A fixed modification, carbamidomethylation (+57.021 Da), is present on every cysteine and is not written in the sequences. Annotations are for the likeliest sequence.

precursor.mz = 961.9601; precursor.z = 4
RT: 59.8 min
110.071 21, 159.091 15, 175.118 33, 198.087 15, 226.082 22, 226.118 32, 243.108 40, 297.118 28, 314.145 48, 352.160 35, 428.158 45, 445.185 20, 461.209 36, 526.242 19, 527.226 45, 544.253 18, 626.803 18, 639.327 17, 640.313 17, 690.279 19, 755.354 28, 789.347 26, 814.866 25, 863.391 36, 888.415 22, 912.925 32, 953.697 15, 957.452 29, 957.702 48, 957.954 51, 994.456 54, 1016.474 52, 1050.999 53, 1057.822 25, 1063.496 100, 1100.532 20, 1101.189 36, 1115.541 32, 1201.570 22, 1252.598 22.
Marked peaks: nothing assigned
Leading candidate: unidentified
Observed mass: 3843.811 Da

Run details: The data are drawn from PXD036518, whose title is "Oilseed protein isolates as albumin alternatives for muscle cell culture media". Experimental condition: organism: Brassica napus; material: rapeseed protein isolate; extract: alkaline extraction, acid precipitation, soluble at pH 7.2, ultrafiltration 3 kDa. Digested with trypsin. Instrument: Orbitrap Exploris 480 (fragmentation by HCD).